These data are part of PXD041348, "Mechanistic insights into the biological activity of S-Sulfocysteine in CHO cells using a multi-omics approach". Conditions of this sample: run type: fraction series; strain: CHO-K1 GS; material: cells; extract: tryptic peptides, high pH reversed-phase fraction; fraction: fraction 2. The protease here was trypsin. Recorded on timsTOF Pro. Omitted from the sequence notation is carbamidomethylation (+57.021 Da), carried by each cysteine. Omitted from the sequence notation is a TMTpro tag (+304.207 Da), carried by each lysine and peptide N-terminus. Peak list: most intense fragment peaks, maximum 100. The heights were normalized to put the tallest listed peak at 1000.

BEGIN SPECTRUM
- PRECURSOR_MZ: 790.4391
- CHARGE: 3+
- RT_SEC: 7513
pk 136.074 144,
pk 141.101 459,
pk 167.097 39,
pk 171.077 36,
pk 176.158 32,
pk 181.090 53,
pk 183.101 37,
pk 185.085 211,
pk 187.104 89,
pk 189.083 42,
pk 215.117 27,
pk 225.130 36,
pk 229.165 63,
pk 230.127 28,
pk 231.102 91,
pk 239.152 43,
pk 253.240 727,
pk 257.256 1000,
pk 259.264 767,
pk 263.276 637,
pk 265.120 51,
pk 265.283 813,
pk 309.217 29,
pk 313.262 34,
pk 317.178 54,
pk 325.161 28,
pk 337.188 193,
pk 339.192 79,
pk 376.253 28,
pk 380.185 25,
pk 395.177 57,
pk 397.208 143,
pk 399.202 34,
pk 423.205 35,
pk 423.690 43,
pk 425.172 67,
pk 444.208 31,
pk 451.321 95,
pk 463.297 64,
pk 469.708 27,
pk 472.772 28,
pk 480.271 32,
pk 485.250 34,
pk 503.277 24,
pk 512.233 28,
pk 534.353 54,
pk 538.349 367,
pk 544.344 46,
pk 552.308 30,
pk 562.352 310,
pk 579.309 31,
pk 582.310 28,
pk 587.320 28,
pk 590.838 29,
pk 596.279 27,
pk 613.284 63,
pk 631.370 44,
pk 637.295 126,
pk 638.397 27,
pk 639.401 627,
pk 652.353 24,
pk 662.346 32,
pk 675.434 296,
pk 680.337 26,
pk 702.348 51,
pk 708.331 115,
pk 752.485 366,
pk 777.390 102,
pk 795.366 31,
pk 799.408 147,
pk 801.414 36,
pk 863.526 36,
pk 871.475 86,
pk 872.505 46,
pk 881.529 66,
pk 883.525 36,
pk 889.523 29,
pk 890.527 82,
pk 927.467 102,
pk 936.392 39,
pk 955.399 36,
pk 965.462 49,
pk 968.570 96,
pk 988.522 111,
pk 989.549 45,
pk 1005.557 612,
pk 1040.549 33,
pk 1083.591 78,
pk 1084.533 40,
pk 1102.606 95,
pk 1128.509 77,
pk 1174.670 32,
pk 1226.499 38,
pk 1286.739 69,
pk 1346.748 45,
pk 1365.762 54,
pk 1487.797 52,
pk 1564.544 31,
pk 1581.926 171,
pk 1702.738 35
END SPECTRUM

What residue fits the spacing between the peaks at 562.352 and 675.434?
A residue mass of 113.084, that of leucine or isoleucine (L/I), matches the observed gap of 113.082.

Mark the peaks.
376.253 [b1], 397.208 [internal DPAL], 444.208 [internal LNTD], 451.321 [y1], 534.353 [a3], 538.349 [y2], 544.344 [b3-18], 562.352 [b3], 613.284 [internal PALDSE], 639.401 [y3], 675.434 [b4], 752.485 [y4], 863.526 [y5-18], 881.529 [y5], 890.527 [b6], 968.570 [y6], 988.522 [b7-17], 1005.557 [b7], 1083.591 [y7], 1102.606 [b8], 1286.739 [b10], 1346.748 [y10-18]

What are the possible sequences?
ASVLNTDPALDSELTSK (0.99)

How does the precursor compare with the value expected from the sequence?
That is an error of -1.2 ppm, since the calculated m/z is 790.4400.